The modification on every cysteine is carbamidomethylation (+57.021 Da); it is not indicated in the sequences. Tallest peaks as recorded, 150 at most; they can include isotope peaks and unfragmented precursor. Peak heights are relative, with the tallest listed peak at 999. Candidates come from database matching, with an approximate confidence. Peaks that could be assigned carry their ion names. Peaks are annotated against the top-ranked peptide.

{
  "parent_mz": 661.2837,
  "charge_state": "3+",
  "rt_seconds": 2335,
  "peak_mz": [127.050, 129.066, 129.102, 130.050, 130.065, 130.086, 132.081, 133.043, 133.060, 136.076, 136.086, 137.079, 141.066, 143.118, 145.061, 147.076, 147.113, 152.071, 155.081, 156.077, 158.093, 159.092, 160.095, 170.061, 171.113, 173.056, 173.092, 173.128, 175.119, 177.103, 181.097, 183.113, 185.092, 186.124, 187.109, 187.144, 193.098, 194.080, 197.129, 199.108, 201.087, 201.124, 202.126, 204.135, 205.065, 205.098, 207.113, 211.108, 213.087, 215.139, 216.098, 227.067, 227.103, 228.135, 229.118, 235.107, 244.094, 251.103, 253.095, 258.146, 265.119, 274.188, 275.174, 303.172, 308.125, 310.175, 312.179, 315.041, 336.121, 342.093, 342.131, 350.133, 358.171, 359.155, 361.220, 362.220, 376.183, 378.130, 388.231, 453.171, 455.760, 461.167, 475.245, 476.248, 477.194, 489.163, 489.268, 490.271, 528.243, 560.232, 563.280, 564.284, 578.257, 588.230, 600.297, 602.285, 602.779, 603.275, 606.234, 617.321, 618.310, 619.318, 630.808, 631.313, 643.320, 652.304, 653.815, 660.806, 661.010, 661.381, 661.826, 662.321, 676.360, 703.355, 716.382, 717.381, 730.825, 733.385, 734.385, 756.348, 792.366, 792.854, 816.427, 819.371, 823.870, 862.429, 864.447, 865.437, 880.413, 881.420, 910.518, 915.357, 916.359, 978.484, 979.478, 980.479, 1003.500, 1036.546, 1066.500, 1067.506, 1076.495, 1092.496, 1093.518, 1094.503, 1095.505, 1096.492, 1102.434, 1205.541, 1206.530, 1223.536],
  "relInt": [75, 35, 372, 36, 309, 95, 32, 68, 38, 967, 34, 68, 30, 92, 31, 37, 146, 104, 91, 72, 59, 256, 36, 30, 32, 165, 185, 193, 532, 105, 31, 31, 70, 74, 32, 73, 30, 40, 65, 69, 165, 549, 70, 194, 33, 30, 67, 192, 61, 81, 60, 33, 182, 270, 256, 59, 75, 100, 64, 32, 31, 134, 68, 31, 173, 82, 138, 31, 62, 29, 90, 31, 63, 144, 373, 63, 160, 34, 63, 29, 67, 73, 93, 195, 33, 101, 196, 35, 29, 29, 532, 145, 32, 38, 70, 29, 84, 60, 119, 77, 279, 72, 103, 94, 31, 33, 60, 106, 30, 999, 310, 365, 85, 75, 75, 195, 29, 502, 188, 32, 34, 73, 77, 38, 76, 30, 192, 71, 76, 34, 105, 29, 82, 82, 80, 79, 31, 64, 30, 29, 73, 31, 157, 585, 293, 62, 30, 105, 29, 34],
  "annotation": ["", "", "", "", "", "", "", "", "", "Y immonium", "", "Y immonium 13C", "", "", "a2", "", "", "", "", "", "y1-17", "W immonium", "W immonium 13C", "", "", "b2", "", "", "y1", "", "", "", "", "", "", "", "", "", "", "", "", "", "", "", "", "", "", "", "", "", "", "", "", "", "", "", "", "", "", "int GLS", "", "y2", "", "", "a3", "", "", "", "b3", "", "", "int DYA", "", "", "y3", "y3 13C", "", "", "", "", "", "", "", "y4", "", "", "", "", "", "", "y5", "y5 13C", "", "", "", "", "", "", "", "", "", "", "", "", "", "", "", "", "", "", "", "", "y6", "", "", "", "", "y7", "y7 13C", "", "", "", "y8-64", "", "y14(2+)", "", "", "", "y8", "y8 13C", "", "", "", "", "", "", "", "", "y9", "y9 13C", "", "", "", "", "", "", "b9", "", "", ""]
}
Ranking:
#1 GDYADHQQ[Deamidated]WM[Oxidation]GLSDSVR (50%)
#2 GDYADHQ[Deamidated]QWM[Oxidation]GLSDSVR (50%)

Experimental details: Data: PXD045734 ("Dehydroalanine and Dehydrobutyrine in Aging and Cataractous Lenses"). Sample from Homo sapiens. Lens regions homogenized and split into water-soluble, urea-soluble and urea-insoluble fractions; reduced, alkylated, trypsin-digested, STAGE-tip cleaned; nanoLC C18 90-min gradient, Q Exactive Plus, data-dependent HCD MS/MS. Sample conditions: material: lens fiber cells; extract: urea-insoluble fraction; lens region: outer nucleus. Protein digestion was performed with trypsin. Fragmentation = HCD.